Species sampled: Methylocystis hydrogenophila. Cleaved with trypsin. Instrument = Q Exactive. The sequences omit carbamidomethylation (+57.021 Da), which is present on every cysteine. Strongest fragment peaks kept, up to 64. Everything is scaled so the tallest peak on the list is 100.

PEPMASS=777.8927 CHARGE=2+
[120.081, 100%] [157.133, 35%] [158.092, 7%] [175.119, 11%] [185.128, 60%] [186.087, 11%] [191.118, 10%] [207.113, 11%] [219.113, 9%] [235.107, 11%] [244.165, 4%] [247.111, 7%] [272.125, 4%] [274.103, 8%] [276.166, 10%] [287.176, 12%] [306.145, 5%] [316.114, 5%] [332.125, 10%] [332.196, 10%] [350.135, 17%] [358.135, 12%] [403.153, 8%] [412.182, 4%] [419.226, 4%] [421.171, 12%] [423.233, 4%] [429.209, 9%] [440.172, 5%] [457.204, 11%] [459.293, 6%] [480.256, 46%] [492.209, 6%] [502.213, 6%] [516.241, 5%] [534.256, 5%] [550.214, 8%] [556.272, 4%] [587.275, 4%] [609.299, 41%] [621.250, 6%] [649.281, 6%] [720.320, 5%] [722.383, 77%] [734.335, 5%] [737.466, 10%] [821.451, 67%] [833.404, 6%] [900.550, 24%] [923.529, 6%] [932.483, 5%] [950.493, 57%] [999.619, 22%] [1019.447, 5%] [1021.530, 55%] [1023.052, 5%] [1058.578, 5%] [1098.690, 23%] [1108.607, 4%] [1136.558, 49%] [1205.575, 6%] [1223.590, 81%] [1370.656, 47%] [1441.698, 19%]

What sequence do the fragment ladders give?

With m/z 777.8927 and charge 2+, the precursor has a neutral mass of 1553.771 Da.

Reading the y ions from the C-terminus, with water plus a proton (19.018) as the start:
y1 175.119: +156.101 = R
y2 276.166: +101.047 = T
y3 423.233: +147.067 = F
y4 480.256: +57.023 = G
y5 609.299: +129.043 = E
y6 722.383: +113.084 = L/I
y7 821.451: +99.068 = V
y8 950.493: +129.042 = E
y9 1021.530: +71.037 = A
y10 1136.558: +115.028 = D
Remaining mass between the last y ion and MH+: 418.22 = an unresolved gap

b ions, from the N-terminus, starting at a proton (1.007):
b ion 419.226: +418.219 = an unresolved gap
b ion 534.256: +115.030 = D
b ion 734.335: +200.079 = possibly A + E
b ion 833.404: +99.069 = V

So far the sequence reads (418.219 Da)DAEVLEGFTR, with masses in place of the unread parts. Any L could be I.

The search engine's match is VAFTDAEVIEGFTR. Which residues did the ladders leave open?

418.219 Da is VAFT, whose residues add up to 418.222.
Whole peptide: calculated 1553.773 Da, measured 1553.771.

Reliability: near certain
Peak identities: 120.081: F immonium, 722.383: y6, 821.451: y7, 950.493: y8, 1021.530: y9, 1136.558: y10, 480.256: y4, 609.299: y5, 175.119: y1, 191.118: int AF-CO, 276.166: y2, 219.113: int AF, 158.092: y1-NH3, 833.404: b8, 316.114: int DAE, 734.335: b7, 932.483: y8-H2O, 516.241: b5-H2O, 306.145: int GFT, 534.256: b5, 419.226: b4, 423.233: y3